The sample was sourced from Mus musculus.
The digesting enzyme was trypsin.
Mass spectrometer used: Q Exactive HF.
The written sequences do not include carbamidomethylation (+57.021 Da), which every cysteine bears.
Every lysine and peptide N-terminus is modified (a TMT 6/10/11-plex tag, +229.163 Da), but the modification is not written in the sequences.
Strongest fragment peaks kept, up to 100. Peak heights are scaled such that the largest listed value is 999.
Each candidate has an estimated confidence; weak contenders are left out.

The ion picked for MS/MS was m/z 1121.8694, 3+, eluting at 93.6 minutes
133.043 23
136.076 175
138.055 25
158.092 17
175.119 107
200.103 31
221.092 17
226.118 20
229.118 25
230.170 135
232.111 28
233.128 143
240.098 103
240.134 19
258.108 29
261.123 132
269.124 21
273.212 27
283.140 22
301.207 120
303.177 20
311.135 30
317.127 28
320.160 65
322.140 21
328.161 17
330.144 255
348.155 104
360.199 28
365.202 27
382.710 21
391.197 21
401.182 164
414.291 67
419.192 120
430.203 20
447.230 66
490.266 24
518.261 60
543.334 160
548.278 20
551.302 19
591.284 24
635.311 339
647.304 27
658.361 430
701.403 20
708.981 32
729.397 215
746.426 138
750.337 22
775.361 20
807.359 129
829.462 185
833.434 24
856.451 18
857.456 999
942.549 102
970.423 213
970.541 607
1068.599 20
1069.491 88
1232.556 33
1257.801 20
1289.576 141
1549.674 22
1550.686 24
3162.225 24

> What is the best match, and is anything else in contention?
ALEDAQIPYSAVEQACVGYVYGDSTSGQR, very strong

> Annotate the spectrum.
857.456,b6
970.541,b7
658.361,b4
635.311,y6
330.144,internal PYS-18
729.397,b5
970.423,y9
829.462,a6
136.076,immonium Y
543.334,b3
233.128,internal PY-28
1289.576,y12
230.170,intact tag
261.123,internal PY
807.359,y8
419.192,internal PYSA
301.207,b1
175.119,y1
348.155,internal PYS
240.098,internal EQ-18
942.549,a7
1069.491,y10
414.291,b2
447.230,y4
320.160,internal VGY
518.261,internal PYSAV
1232.556,y11
200.103,internal AQ
258.108,internal EQ
317.127,internal CVG
360.199,y3
273.212,a1
647.304,internal PYSAVE
229.118,internal VE
133.043,immonium C(cam)
750.337,y7
322.140,internal YSA
701.403,a5
548.278,y5
303.177,y2
430.203,y4-17
158.092,y1-17
221.092,internal GY

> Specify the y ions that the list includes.
y1, y2, y3, y4, y5, y6, y7, y8, y9, y10, y11 and y12.

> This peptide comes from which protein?
Sterol carrier protein 2 (Scp2, P32020), residues 46 to 74.

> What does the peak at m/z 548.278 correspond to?
m/z: 548.278 | Ion: y5 | Description: the last 5 residues (TSGQR), charge 1+